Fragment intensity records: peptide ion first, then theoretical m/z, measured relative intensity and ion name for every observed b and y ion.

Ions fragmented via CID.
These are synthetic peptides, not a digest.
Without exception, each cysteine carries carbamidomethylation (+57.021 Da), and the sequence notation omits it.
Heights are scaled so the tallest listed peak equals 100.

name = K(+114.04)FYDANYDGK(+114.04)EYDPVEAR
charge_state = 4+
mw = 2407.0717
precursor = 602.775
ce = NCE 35
mz 175.1190 abund 1 y_1
mz 246.1561 abund 10 y_2
mz 277.1421 abund 2 b_3^2
mz 286.1635 abund 93 y_5^2
mz 334.6556 abund 1 b_4^2
mz 343.6770 abund 13 y_6^2
mz 370.1741 abund 4 b_5^2
mz 375.1987 abund 36 y_3
mz 390.2136 abund 9 b_2
mz 425.2087 abund 4 y_7^2
mz 427.1956 abund 17 b_6^2
mz 464.8845 abund 3 y_11^3
mz 474.2671 abund 17 y_4
mz 477.5493 abund 3 b_10^3
mz 489.7300 abund 2 y_8^2
mz 508.7272 abund 49 b_7^2
mz 519.2390 abund 25 y_12^3
mz 553.2769 abund 8 b_3
mz 557.2533 abund 32 y_13^3
mz 566.2407 abund 40 b_8^2
mz 571.3198 abund 100 y_5
mz 574.9180 abund 7 b_12^3
mz 580.9323 abund 2 y_14^3
mz 610.7990 abund 3 y_9^2
mz 613.2603 abund 6 b_13^3
mz 639.3097 abund 52 y_10^2
mz 645.6112 abund 32 b_14^3
mz 668.3038 abund 11 b_4
mz 673.6291 abund 3 y_16^3
mz 678.6340 abund 9 b_15^3
mz 686.3468 abund 12 y_6
mz 696.8231 abund 78 y_11^2
mz 715.8204 abund 13 b_10^2
mz 721.6483 abund 2 b_16^3
mz 722.6519 abund 1 y_17^3
mz 739.3409 abund 15 b_5
mz 745.3273 abund 1 b_17^3
mz 778.3548 abund 31 y_12^2
mz 780.3417 abund 49 b_11^2
mz 835.3763 abund 7 y_13^2
mz 849.4101 abund 2 y_7
mz 853.3839 abund 30 b_6
mz 861.8734 abund 6 b_12^2
mz 919.3868 abund 41 b_13^2
mz 967.9132 abund 2 b_14^2
mz 978.4527 abund 2 y_8
mz 1016.4472 abund 2 b_7
mz 1017.4474 abund 2 b_15^2

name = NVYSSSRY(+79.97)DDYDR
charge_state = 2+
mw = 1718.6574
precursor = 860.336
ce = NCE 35
mz 290.1459 abund 4 y_2
mz 377.1819 abund 3 b_3
mz 453.2092 abund 84 y_3
mz 464.2140 abund 3 b_4
mz 551.2460 abund 3 b_5
mz 568.2361 abund 49 y_4
mz 585.2166 abund 2 y_8^2
mz 628.7326 abund 5 y_9^2
mz 638.2780 abund 1 b_6
mz 672.2486 abund 20 y_10^2
mz 683.2631 abund 5 y_5
mz 753.7803 abund 33 y_11^2
mz 794.3792 abund 9 b_7
mz 803.3145 abund 9 y_12^2
mz 926.2928 abund 4 y_6
mz 1037.4088 abund 6 b_8
mz 1082.3939 abund 2 y_7
mz 1152.4358 abund 45 b_9
mz 1169.4259 abund 12 y_8
mz 1256.4579 abund 4 y_9
mz 1267.4626 abund 100 b_10
mz 1343.4900 abund 3 y_10
mz 1430.5260 abund 6 b_11
mz 1506.5533 abund 4 y_11
mz 1545.5530 abund 37 b_12

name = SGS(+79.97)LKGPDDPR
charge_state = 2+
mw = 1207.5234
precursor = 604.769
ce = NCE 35
mz 175.1190 abund 3 y_1
mz 272.1717 abund 100 y_2
mz 312.0591 abund 1 b_3
mz 387.1987 abund 1 y_3
mz 469.1868 abund 1 b_9^2
mz 553.2382 abund 2 b_5
mz 656.2998 abund 5 y_6
mz 822.3394 abund 4 b_8
mz 937.3663 abund 89 b_9